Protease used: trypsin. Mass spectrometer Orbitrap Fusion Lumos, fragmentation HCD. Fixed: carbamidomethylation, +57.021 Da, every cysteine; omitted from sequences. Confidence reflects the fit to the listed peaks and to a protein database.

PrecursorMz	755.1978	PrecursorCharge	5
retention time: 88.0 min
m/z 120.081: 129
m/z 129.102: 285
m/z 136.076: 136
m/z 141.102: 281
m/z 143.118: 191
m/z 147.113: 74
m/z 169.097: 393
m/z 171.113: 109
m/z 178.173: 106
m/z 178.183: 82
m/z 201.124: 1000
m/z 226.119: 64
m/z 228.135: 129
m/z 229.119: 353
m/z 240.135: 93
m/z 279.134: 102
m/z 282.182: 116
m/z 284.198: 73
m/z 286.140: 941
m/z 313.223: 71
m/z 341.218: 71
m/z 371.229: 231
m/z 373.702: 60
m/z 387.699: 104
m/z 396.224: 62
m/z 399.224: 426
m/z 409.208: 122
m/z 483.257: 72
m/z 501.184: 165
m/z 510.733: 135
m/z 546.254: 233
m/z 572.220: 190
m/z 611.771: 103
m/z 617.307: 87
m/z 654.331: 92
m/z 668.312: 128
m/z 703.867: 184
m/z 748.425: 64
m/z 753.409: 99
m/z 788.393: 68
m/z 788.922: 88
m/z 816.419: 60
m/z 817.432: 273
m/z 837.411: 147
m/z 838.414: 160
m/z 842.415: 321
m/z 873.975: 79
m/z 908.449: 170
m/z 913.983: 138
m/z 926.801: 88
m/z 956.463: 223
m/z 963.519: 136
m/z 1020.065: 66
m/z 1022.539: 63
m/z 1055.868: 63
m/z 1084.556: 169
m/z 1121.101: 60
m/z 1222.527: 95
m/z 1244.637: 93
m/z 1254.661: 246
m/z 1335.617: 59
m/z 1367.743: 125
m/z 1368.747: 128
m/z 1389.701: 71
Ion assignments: 147.113 [y_1 +K] | 409.208 [y_3 +FD] | 617.307 [y_5 +AH] | 842.415 [y_7 +PQ] | 956.463 [y_8 +N] | 1084.556 [y_9 +K] | 1254.661 [y_11 +GI] | 1367.743 [y_12 +L] | 748.425 [y_13^2 +K] | 913.983 [y_16^2 +AME] | 963.519 [y_17^2 +V] | 1020.065 [y_18^2 +L] | 1121.101 [y_20^2 +AM] | 1389.701 [y_25^2] | 926.801 [y_25^3] | 229.119 [b_2 +DI] | 286.140 [b_3 +G] | 399.224 [b_4 +L] | 129.102 [y_1-H2O] | 201.124 [a_2] | 371.229 [a_4] | 141.102 [int. PA-CO] | 143.118 [int. IG-CO] | 169.097 [int. PA] | 171.113 [int. IG] | 226.119 [int. PQ] | 228.135 [int. IN] | 282.182 [int. IPA] | 284.198 [int. IGL] | 396.224 [int. PAIN] | 483.257 [int. PAINS] | 120.081 [F immonium] | 1368.747 [y_12 13C]
Possible sequences:
#1 DIGLIPAINSPGHMDAMLVAMEKLGIKNPQAHFDK | 0.99
PTMs: none
Molecular formula: C167H271N45O48S3
Precursor error: +5.7 ppm
Intensity explained: 66%
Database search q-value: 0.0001
Order taken from the database: D1-I2, I5-S10, P11-D15, A16-M17, A20-E22, G25-I26, P29-Q30, A31-H32, F33-D34